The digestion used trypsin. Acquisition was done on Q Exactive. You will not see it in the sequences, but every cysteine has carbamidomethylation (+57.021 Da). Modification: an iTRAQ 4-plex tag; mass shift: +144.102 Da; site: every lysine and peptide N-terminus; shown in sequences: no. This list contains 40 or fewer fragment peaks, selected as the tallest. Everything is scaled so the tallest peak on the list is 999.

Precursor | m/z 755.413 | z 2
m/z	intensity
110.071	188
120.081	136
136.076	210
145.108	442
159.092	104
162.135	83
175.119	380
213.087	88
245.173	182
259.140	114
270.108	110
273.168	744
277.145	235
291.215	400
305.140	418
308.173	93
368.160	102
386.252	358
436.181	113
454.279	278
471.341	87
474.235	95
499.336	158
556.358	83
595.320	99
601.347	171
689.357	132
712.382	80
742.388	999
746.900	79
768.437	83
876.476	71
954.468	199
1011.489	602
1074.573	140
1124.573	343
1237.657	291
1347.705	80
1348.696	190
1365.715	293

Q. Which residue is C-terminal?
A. R = arginine.

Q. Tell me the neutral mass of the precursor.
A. In daltons, 1508.811, from (m/z − 1.00728) × 2.

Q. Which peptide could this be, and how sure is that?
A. QLLGPDFGYVTR
P(correct): 0.99

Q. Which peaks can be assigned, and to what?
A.
- 175.119: y1 +R
- 595.320: y5
- 742.388: y6 +F
- 954.468: y8 +PD
- 1011.489: y9 +G
- 1124.573: y10 +L
- 1237.657: y11 +L
- 273.168: b1 +Q
- 386.252: b2 +L
- 499.336: b3 +L
- 556.358: b4 +G
- 768.437: b6 +PD
- 259.140: y2-NH3
- 245.173: a1
- 471.341: a3
- 746.900: parent-NH3++
- 213.087: int(PD)
- 270.108: int(GPD)
- 368.160: int(FGY)
- 120.081: F immonium
- 136.076: Y immonium
- 145.108: tag ion

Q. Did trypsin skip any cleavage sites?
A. Missed cleavages: none.

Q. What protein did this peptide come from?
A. Protein-arginine deiminase type-2 (Padi2, Q08642), residues 392 to 403.